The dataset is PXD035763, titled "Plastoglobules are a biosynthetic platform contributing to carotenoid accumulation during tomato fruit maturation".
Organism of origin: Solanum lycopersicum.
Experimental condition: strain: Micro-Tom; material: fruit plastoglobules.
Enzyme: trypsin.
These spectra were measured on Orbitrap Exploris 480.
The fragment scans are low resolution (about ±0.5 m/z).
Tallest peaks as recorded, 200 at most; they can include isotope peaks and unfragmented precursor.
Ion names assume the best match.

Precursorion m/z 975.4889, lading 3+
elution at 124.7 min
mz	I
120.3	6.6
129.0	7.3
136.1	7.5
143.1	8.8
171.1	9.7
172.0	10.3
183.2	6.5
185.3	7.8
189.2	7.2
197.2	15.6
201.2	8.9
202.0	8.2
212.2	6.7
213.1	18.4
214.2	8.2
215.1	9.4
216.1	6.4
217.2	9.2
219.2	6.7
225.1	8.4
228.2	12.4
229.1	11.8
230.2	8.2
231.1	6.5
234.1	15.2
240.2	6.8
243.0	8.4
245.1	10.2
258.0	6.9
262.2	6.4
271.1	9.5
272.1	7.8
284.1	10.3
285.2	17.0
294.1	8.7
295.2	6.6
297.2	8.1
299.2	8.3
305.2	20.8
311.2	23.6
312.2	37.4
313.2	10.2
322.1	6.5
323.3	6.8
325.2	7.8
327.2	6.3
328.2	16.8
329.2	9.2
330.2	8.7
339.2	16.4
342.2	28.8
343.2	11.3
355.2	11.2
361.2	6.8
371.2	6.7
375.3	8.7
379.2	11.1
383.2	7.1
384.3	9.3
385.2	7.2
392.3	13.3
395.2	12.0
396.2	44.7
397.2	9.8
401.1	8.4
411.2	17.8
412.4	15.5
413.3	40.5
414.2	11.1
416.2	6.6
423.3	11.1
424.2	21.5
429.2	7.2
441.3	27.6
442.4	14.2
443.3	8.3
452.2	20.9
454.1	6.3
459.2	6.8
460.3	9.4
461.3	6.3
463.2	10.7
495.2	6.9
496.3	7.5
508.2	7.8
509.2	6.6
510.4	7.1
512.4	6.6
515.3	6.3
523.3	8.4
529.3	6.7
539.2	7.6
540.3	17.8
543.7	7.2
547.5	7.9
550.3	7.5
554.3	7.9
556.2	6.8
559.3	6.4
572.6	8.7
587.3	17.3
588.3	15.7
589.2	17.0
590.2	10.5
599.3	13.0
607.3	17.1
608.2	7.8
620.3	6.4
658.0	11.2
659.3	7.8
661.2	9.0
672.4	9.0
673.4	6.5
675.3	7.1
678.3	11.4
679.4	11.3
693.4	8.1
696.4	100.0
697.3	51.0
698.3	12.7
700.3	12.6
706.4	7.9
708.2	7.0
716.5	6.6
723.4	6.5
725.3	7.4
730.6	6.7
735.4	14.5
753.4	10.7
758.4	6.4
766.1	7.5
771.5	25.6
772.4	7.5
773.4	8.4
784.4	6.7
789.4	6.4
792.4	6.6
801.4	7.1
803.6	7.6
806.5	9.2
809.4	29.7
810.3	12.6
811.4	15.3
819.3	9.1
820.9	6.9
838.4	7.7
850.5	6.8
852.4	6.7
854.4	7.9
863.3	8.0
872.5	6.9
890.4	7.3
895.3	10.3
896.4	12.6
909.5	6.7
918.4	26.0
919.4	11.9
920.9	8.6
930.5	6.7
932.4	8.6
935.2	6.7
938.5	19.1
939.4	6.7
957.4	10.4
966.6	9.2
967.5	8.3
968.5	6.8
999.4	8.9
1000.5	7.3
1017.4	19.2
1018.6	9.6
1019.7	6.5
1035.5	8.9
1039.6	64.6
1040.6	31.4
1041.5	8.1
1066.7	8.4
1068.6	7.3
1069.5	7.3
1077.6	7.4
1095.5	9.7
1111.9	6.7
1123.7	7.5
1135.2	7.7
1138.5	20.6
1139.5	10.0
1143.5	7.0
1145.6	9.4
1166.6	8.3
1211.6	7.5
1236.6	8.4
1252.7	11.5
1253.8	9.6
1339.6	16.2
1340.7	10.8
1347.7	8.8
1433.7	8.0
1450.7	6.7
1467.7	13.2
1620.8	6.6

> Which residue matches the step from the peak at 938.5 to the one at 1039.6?
Gap 101.1: threonine (T), residue mass 101.0.

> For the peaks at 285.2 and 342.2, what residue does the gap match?
Gap of 57.0 observed, consistent with residue mass 57.0 for glycine (G).

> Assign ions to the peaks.
mz,ion
234.1,y2+
305.2,y3+
452.2,y4+
599.3,y5+
696.4,y6+
809.4,y7+
938.5,y8+
1039.6,y9+
1138.5,y10+
1252.7,y11+
1339.6,y12+
1467.7,y13+
171.1,b2+
285.2,b3+
342.2,b4+
441.3,b5+
1211.6,b12+
217.2,y2-NH3+
792.4,y7-NH3+
325.2,b4-NH3+
423.3,b5-H2O+
424.2,b5-NH3+
735.4,b8-NH3+
413.3,a5+
143.1,a2+ or b3++
697.3,y6+ iso1
810.3,y7+ iso1
939.4,y8+ iso1
1040.6,y9+ iso1
1139.5,y10+ iso1
1253.8,y11+ iso1

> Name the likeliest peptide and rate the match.
  GLNGVPDVVEC[Carbamidomethyl]AFVQSNVTELPFFASK: firm, 99%